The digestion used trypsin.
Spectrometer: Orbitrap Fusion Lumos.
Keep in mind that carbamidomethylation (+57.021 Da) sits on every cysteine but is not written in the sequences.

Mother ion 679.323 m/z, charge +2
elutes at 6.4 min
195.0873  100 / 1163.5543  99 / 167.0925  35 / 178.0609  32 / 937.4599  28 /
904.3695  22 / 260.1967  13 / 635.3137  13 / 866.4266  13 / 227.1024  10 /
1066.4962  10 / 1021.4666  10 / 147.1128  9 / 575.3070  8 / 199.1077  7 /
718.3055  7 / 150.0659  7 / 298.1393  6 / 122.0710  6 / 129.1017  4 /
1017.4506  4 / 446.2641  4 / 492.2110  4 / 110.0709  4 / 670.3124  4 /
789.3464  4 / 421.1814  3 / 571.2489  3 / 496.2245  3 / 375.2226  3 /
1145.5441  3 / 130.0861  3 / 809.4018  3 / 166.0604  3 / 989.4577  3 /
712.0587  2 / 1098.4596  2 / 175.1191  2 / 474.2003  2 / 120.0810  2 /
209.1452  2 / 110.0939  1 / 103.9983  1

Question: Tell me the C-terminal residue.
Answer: Lysine [K].

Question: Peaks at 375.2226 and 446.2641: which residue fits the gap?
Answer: The gap is 71.0415, which matches alanine (A), residue mass 71.0371.

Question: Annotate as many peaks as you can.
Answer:
  147.1128 y1 +K
  260.1967 y2 +L
  375.2226 y3 +D
  446.2641 y4 +A
  575.3070 y5 +E
  809.4018 y7 +SF
  866.4266 y8 +G
  937.4599 y9 +A
  1066.4962 y10 +E
  1163.5543 y11 +P
  195.0873 b2 +GH
  421.1814 b4 +PE
  1098.4596 b11
  129.1017 y1-H2O
  130.0861 y1-NH3
  1145.5441 y11-H2O
  167.0925 a2
  670.3124 parent-H2O²⁺
  199.1077 PE-CO internal
  227.1024 PE internal
  298.1393 PEA internal
  110.0709 H immonium
  120.0810 F immonium

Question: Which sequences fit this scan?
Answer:
#1 GHPEAGSFEADLK, probability 99%